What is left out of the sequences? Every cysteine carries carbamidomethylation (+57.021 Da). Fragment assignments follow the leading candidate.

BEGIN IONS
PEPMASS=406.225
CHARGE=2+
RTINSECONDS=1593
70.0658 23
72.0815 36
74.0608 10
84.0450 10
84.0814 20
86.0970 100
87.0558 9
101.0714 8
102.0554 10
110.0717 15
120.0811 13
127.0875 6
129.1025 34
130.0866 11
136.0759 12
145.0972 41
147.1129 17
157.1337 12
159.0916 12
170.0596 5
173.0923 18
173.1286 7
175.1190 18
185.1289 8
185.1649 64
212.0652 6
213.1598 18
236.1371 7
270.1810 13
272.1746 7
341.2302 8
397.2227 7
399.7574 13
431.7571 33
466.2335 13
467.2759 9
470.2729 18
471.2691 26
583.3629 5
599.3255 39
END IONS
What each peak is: 147.1129 [y1]; 129.1025 [y1-18]; 130.0866 [y1-17]; 74.0608 [a1]; 397.2227 [precursor-18^2]; 84.0814 [immonium K-17]; 86.0970 [immonium L/I]; 87.0558 [immonium N]; 110.0717 [immonium H]
Peptide call: TLANHGAK
Match confidence: about even, 60%
Precursor neutral mass: 810.435 Da

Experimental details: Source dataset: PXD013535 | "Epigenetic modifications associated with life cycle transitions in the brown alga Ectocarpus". Species sampled: Ectocarpus siliculosus. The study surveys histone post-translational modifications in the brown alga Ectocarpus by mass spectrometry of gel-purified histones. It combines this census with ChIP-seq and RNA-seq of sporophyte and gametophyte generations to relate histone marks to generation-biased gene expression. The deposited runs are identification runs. Sample details: strain: Ec32; material: histones from isolated nuclei; extract: acid-extracted histones, SDS-PAGE gel band, protease digest. The proteins were cleaved with trypsin. MS/MS on Q Exactive HF-X, fragmentation by HCD.